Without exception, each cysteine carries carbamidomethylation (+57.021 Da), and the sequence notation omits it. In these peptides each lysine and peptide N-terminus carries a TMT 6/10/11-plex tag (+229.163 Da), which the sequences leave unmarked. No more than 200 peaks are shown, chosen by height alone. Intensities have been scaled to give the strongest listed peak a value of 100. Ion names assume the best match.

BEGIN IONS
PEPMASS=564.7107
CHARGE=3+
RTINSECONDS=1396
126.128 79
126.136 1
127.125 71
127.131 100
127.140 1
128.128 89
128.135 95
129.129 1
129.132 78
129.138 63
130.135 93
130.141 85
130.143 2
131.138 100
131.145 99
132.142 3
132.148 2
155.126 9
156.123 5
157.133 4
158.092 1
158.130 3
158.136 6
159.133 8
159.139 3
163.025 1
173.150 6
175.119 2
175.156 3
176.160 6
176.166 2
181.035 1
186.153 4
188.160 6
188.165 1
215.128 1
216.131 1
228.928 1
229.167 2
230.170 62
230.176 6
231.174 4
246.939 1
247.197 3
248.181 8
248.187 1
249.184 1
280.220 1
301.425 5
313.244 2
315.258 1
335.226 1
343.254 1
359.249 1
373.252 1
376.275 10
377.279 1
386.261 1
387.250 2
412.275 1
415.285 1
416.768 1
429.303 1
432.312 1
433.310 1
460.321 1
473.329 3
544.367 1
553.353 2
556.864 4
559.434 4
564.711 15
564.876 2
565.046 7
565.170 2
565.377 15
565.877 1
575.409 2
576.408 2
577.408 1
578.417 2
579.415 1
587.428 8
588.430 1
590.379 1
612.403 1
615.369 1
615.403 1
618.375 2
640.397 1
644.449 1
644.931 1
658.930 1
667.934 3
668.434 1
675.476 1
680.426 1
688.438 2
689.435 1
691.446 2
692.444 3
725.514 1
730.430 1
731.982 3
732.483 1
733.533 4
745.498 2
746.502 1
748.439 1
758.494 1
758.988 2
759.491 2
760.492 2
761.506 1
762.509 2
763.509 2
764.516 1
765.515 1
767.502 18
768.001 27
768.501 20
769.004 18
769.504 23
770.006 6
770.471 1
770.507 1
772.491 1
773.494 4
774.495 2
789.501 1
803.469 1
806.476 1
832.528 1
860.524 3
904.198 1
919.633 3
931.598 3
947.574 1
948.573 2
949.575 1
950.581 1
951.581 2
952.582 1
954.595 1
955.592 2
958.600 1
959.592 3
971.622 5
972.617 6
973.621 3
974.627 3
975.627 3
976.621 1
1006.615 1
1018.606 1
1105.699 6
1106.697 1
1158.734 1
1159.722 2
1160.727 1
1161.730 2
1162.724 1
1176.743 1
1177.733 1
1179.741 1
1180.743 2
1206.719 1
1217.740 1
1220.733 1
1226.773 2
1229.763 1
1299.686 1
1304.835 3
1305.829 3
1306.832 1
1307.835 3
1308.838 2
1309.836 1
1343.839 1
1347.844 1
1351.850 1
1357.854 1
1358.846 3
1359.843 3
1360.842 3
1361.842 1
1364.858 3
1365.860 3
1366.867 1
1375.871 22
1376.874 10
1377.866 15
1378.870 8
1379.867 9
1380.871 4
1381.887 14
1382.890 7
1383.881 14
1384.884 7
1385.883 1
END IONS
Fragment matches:
- reporter, 126.128
- reporter, 126.136
- reporter, 127.125
- reporter, 127.131
- reporter, 127.140
- reporter, 128.128
- reporter, 128.135
- reporter, 129.129
- reporter, 129.132
- reporter, 129.138
- reporter, 130.135
- reporter, 130.141
- reporter, 130.143
- reporter, 131.138
- reporter, 131.145
- reporter iso1, 132.142
- reporter iso1, 132.148
- cleaved tag, 230.170
- cleaved tag iso1, 231.174
- y1-NH3, 359.249
- y1, 376.275
- y1 iso1, 377.279
- b3(2+), 387.250
- y4(2+), 460.321
- y6(2+), 553.353
- a1, 559.434
- parent(3+), 564.711
- parent(3+) iso1, 565.046
- b1, 587.428
- b1 iso1, 588.430
- b2, 644.449
- b6(2+), 658.930
- y2, 733.533
- a3, 745.498
- a3 iso1, 746.502
- b3, 773.494
- b3 iso1, 774.495
- a4, 832.528
- b4, 860.524
- y4, 919.633
- a5, 931.598
- b5, 959.592
- y6, 1105.699
- y6 iso1, 1106.697
Proposed peptides:
* KGESVKK (90%)
Modified residues: only the fixed ones | Monoisotopic mass: 1691.1117 Da | Explained intensity: 69% | Bond coverage: 6 of 6 | Precursor neutral mass: 1691.110 Da

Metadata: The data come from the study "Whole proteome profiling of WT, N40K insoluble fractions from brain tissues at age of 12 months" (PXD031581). Material from Mus musculus was analysed. Sample details: run type: fraction series; material: hippocampus; time: 12 months of age; extract: RIPA-insoluble fraction (8 M urea, 2% SDS); tmt mix: wild type and N40K transgenic; fraction: 25. Digestion of the proteins employed trypsin. Fragmentation by HCD; spectra measured on Q Exactive HF.